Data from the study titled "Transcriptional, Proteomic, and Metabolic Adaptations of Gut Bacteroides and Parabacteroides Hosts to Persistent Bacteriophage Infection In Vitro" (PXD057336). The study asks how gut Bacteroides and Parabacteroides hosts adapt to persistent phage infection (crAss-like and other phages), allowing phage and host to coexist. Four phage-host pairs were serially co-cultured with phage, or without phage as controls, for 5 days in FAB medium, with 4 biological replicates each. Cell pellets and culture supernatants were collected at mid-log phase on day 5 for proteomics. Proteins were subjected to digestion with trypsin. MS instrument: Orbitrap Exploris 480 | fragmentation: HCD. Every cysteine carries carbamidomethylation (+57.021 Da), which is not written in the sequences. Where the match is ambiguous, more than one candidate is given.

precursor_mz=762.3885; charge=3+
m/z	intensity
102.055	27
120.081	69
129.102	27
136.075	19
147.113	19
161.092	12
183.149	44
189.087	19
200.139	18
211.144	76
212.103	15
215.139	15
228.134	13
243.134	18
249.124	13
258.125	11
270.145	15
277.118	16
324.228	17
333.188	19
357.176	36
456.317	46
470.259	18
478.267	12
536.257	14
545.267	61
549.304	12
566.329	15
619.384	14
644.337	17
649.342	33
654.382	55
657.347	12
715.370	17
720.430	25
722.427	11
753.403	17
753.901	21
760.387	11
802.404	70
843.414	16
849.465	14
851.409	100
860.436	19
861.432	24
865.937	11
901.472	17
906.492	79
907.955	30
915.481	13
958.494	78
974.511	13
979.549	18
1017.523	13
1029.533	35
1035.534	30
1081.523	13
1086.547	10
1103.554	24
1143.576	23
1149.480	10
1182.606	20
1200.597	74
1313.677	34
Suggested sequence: STVNTKETIEFEGETYPLVK - 99%
Modifications: none
Precursor mass error: -1.7 ppm
Bonds covered: 12 of 19
Source protein: Large ribosomal subunit protein bL31B (rpmE2, A0A139KYB1)
Residues: 28-47
Taxon: Bacteroides intestinalis
Order not shown by the fragments: S1-T2, V3-E7, P17-V19
Ions assigned: 906.492 [y8]; 120.081 [immonium F]; 456.317 [y4]; 1035.534 [y9]; 102.055 [immonium E]; 129.102 [y1-H2O]; 720.430 [y6]; 1103.554 [b10]; 861.432 [b8]; 1182.606 [y10]; 189.087 [b2]; 136.075 [immonium Y]; 147.113 [y1]; 843.414 [b8-H2O]; 270.145 [b3-H2O]; 849.465 [y7]; 619.384 [y5]; 974.511 [b9]; 1017.523 [y9-H2O]; 161.092 [a2]; 760.387 [b7]